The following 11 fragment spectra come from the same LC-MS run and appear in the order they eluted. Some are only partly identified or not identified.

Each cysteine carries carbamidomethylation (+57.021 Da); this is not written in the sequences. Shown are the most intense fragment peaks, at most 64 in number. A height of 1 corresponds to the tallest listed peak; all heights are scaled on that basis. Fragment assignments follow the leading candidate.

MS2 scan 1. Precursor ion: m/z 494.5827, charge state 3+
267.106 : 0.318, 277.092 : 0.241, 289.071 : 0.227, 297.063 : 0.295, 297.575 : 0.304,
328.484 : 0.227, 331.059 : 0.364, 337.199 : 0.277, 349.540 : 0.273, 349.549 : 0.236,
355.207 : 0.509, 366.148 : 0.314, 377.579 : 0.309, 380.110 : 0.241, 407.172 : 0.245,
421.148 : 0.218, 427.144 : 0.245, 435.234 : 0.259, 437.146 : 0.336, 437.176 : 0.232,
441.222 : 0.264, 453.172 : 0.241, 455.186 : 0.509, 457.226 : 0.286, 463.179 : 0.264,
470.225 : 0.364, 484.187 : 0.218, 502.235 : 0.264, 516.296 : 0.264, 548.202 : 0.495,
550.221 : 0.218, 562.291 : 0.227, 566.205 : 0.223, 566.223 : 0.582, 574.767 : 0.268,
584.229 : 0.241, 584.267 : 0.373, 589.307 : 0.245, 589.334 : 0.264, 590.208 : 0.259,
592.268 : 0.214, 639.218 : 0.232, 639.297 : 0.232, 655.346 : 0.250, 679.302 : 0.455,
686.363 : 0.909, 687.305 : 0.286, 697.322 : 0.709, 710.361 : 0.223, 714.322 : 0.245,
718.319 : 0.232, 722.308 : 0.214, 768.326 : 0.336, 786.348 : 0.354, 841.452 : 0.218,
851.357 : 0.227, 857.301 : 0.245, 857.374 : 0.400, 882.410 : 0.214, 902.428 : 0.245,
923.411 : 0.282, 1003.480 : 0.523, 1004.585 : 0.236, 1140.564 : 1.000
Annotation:
m/z 337.199: y3-H2O
m/z 355.207: y3
m/z 562.291: b5-H2O
m/z 589.307: y5
m/z 686.363: y6
m/z 902.428: y8
m/z 1003.480: y9
Proposed sequence: VLEHTESPSFHAK [0.99]

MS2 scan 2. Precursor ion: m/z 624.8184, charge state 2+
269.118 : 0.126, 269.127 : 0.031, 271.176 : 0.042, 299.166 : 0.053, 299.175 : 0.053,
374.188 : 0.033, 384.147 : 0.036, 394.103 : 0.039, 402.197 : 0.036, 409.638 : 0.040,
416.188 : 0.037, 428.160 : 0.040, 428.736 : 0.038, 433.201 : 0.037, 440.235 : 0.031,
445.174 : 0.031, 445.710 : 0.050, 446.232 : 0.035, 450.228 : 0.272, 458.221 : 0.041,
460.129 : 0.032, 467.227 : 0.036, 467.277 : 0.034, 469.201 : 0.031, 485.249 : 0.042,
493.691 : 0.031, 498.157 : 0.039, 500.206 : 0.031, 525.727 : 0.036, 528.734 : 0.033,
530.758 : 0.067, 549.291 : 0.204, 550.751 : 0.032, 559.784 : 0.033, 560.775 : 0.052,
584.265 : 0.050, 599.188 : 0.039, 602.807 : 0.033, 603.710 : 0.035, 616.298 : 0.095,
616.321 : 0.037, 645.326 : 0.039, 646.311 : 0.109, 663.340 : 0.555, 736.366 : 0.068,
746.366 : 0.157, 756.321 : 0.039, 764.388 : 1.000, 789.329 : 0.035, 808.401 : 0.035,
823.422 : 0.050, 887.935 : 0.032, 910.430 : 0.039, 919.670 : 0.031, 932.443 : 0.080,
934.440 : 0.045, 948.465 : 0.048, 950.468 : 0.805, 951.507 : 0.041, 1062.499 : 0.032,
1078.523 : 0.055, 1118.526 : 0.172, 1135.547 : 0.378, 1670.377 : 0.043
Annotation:
m/z 271.176: a3
m/z 374.188: y7-NH3(2+)
m/z 402.197: TNVS internal
m/z 433.201: y4-NH3
m/z 450.228: y4
m/z 467.227: y8-NH3(2+)
m/z 485.249: b4
m/z 530.758: y9-H2O(2+)
m/z 645.326: y6-H2O
m/z 646.311: y6-NH3
m/z 663.340: y6
m/z 764.388: y7
m/z 950.468: y8
m/z 1078.523: y9
m/z 1118.526: y10-NH3
m/z 1135.547: y10
Proposed sequence: IGQWTNVSSTR [0.99]

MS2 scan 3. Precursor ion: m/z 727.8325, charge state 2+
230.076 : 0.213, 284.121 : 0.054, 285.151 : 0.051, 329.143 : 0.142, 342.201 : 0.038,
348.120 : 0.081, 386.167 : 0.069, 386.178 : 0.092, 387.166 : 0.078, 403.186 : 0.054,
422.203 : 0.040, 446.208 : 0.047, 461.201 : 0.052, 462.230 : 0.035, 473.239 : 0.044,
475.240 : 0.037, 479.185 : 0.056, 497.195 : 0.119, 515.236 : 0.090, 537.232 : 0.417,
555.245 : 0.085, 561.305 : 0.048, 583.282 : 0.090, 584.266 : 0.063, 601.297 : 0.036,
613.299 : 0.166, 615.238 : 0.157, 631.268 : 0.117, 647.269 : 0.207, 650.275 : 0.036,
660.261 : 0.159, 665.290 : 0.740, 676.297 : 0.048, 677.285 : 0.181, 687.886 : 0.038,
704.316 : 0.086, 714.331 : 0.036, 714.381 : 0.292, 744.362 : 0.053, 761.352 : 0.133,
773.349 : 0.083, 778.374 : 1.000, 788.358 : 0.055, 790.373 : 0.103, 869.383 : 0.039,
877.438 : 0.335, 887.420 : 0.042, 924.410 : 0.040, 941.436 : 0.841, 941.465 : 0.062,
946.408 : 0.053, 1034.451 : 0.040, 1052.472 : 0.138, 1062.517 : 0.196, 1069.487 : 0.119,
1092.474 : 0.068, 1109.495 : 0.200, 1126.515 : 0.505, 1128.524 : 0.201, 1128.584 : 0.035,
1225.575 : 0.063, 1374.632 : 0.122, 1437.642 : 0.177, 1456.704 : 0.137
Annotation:
m/z 230.076: b2
m/z 329.143: b3
m/z 386.167: b4
m/z 422.203: y3
m/z 462.230: GQYL internal
m/z 497.195: b5-NH3
m/z 537.232: y4
m/z 555.245: y9-NH3(2+)
m/z 613.299: y10(2+)
m/z 647.269: y5-H2O
m/z 660.261: b6-NH3
m/z 665.290: y5
m/z 677.285: b6
m/z 761.352: y6-NH3
m/z 773.349: b7-NH3
m/z 778.374: y6
m/z 790.373: b7
m/z 877.438: y7-CH4SO
m/z 924.410: y7-NH3
m/z 941.436: y7
m/z 1052.472: y8-NH3
m/z 1062.517: y9-CH4SO
m/z 1069.487: y8
m/z 1109.495: y9-NH3
m/z 1126.515: y9
m/z 1225.575: y10
Proposed sequence: DNVGQYLQDM[Oxidation]QK [0.99]

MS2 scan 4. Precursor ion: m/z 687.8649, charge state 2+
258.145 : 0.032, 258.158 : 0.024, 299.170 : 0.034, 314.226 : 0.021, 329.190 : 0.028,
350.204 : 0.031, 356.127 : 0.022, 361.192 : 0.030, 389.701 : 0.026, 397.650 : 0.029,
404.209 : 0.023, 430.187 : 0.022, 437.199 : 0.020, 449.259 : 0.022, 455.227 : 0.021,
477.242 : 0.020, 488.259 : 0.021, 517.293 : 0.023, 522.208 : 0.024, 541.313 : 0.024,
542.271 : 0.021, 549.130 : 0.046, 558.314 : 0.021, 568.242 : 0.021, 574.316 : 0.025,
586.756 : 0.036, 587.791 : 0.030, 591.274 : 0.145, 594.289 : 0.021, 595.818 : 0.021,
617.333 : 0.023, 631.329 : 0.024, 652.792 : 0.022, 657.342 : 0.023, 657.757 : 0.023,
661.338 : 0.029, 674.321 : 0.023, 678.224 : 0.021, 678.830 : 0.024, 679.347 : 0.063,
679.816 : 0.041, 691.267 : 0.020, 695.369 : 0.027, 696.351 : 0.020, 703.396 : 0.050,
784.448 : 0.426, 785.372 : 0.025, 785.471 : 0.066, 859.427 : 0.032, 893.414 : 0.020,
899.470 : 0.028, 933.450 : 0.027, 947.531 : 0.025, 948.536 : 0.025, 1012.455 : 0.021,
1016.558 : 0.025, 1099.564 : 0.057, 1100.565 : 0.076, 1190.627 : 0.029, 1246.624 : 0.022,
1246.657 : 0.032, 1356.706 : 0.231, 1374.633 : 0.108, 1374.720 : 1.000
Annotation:
m/z 258.145: y2-H2O
m/z 258.158: b2-H2O
m/z 299.170: GLQ internal
m/z 329.190: b3-H2O
m/z 404.209: y3
m/z 517.293: y4
m/z 574.316: y5
m/z 591.274: b5
m/z 679.347: parent-NH3(2+)
m/z 784.448: y7
m/z 899.470: y8
m/z 1099.564: b10
m/z 1100.565: b10 M+1
m/z 1246.624: y11
m/z 1374.720: parent
Proposed sequence: KFAEDPLGLQEK [0.99]

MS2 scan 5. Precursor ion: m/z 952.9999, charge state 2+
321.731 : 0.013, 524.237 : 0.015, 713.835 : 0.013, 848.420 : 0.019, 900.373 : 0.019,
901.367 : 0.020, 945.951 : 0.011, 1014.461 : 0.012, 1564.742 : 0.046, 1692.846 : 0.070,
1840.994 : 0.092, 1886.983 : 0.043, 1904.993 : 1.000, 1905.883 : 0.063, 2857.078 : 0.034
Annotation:
m/z 524.237: y4
m/z 1564.742: y15
m/z 1692.846: y16
m/z 1904.993: parent
Proposed sequence: LVKPGDSVTLNSGLTEM[Oxidation]K [0.60]

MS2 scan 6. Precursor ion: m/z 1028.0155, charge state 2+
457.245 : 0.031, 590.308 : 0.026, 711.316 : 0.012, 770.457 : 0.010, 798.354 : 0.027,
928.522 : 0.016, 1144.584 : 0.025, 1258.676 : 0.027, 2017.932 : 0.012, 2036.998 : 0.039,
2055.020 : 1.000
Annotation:
m/z 457.245: y5
m/z 770.457: y8
m/z 798.354: b8
m/z 928.522: y10
m/z 1144.584: y12
m/z 2055.020: parent
Proposed sequence: GPQGCQAVLDTGTSLIGGPAR [0.90]

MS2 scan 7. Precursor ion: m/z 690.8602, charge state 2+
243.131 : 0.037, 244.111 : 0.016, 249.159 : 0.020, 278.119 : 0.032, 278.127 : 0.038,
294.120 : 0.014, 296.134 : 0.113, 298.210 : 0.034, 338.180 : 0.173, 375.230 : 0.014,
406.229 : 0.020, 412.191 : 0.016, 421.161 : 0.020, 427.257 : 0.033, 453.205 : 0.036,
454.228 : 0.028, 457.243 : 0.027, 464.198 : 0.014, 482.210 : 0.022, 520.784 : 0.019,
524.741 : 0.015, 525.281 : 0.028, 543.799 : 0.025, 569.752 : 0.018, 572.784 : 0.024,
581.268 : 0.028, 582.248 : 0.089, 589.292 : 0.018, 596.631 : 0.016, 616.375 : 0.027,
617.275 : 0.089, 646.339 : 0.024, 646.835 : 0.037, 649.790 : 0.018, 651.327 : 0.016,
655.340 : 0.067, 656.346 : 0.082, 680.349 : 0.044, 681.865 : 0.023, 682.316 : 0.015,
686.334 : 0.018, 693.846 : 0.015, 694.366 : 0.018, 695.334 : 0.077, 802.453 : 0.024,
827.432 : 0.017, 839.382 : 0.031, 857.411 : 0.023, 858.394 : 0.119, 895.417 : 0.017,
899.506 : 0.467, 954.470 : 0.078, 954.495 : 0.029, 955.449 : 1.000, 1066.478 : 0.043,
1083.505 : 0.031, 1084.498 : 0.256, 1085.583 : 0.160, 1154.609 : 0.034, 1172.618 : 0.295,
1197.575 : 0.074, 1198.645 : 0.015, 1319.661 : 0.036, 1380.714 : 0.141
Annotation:
m/z 296.134: b3
m/z 375.230: y3
m/z 464.198: b4-H2O
m/z 482.210: b4
m/z 525.281: PWQI internal
m/z 616.375: y5
m/z 646.339: y10-H2O(2+)
m/z 646.835: y10-H2O(2+) M+1
m/z 655.340: y10(2+)
m/z 802.453: y6
m/z 899.506: y7
m/z 1085.583: y8
m/z 1154.609: y9-H2O
m/z 1172.618: y9
m/z 1380.714: parent
Proposed sequence: AHSWPWQISLR [0.99]

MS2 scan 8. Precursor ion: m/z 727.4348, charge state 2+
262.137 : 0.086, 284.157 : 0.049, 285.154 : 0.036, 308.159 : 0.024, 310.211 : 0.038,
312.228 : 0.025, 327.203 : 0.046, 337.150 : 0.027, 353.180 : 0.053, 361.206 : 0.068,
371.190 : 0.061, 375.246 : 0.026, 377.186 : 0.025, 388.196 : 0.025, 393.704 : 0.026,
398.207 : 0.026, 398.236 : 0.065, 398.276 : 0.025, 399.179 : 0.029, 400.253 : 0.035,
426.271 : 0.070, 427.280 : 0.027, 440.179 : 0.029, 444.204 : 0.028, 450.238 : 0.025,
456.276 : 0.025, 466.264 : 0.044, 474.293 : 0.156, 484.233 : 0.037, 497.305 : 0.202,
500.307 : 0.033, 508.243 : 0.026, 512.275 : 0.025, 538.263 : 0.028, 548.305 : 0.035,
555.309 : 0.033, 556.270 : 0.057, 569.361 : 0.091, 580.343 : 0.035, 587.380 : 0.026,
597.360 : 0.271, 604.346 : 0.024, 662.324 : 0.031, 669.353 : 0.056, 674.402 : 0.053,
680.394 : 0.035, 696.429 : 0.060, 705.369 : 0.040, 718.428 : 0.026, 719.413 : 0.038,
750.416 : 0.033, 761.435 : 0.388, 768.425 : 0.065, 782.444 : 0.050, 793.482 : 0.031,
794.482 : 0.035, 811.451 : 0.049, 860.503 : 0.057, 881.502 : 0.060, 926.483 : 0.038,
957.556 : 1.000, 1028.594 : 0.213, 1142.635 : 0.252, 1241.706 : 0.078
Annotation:
m/z 262.137: y2
m/z 284.157: PVS internal
m/z 285.154: VNA internal
m/z 312.228: b3
m/z 327.203: LVN internal
m/z 361.206: y3
m/z 371.190: PVSS internal
m/z 398.236: LVNA internal
m/z 398.276: a4
m/z 426.271: b4
m/z 456.276: y4-H2O
m/z 474.293: y4
m/z 497.305: b5
m/z 569.361: y5-H2O
m/z 587.380: y5
m/z 597.360: PVSSIL internal
m/z 674.402: y6
m/z 718.428: parent-H2O(2+)
m/z 761.435: y7
m/z 860.503: y8
m/z 957.556: y9
m/z 1028.594: y10
m/z 1142.635: y11
m/z 1241.706: y12
Proposed sequence: VLVNAPVSSILVDK [0.99]

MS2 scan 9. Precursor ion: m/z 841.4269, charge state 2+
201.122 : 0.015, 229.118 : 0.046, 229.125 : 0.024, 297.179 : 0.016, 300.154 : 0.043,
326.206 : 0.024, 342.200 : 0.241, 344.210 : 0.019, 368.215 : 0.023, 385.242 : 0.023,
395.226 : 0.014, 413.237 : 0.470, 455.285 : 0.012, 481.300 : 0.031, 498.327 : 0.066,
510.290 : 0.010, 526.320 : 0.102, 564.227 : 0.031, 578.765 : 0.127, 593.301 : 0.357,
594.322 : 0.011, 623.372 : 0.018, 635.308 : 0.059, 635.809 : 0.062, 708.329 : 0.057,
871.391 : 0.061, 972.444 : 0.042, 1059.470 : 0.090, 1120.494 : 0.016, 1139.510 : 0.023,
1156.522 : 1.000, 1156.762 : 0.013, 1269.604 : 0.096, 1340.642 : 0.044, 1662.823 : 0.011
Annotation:
m/z 201.122: a2
m/z 229.118: b2
m/z 342.200: b3
m/z 385.242: a4
m/z 395.226: b4-H2O
m/z 413.237: b4
m/z 498.327: a5
m/z 526.320: b5
m/z 564.227: PSTYD internal
m/z 578.765: y10(2+)
m/z 593.301: y5
m/z 623.372: b6
m/z 635.308: y11(2+)
m/z 635.809: y11(2+) M+1
m/z 708.329: y6
m/z 871.391: y7
m/z 972.444: y8
m/z 1059.470: y9
m/z 1156.522: y10
m/z 1269.604: y11
m/z 1340.642: y12
Proposed sequence: DLLALPSTYDPSAYR [0.99]

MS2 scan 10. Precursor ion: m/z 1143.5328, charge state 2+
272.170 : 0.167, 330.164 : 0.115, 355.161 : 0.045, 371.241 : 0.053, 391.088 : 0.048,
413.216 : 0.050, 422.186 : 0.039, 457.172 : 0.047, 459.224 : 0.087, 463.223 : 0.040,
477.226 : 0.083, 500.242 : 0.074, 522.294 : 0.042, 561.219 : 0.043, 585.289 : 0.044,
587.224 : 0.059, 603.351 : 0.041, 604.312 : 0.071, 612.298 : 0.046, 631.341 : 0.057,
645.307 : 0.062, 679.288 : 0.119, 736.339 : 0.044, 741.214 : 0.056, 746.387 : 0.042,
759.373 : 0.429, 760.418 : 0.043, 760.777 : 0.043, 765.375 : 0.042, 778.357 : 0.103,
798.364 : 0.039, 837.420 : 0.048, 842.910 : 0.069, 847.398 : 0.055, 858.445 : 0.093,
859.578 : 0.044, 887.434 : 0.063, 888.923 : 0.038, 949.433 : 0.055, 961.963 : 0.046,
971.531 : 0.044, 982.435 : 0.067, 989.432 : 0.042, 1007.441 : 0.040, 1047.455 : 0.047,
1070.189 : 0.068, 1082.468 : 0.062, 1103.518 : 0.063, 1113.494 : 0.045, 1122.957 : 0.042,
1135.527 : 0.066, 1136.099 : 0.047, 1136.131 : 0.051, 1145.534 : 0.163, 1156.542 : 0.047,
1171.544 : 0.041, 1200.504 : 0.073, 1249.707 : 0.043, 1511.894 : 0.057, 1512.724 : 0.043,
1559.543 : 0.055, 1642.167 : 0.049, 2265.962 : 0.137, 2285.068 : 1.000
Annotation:
m/z 272.170: y2
m/z 330.164: b3
m/z 371.241: y3
m/z 459.224: b4-H2O
m/z 477.226: b4
m/z 645.307: y11-NH3(2+)
m/z 679.288: b6
m/z 759.373: y6
m/z 778.357: b7
m/z 858.445: y7
m/z 971.531: y8
Proposed sequence: DLTFSDVDSTSM[Oxidation]LVSWDVPR [0.90]

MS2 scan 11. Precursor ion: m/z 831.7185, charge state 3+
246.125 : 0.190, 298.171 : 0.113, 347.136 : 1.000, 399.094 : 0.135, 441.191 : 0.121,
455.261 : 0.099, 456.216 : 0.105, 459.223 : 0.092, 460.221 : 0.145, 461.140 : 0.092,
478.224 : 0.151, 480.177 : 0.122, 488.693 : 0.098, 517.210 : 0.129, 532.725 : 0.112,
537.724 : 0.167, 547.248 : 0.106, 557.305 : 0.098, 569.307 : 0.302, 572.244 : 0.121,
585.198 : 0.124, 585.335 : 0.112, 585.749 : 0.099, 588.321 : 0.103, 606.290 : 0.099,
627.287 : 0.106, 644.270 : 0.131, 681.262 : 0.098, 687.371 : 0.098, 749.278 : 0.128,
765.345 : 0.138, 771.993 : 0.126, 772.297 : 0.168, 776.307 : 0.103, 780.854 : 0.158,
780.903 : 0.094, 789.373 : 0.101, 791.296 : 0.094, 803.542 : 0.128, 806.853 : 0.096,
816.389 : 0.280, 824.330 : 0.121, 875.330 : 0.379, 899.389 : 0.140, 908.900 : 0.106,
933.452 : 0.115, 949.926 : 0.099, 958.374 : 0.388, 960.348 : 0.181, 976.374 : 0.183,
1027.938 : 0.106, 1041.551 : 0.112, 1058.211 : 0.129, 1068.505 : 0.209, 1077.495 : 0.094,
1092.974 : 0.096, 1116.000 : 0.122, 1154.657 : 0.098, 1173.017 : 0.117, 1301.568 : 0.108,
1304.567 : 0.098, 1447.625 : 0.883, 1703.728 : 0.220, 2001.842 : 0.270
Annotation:
m/z 347.136: y3
m/z 460.221: y4
m/z 547.248: y5
m/z 585.335: PLNFI internal
m/z 644.270: b5
m/z 875.330: b7
m/z 933.452: y8
m/z 958.374: b8-H2O
m/z 976.374: b8
m/z 1447.625: b12
m/z 1703.728: b14-NH3
Proposed sequence: WNDLDCATPLNFICLISLPAC [0.90]

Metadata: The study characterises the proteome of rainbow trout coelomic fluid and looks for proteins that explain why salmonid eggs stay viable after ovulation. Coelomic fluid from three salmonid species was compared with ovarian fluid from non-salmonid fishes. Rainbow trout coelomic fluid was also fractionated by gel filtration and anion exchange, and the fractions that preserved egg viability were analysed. The peptides come from proteins digested with trypsin. The experiment used timsTOF Pro as its mass spectrometer.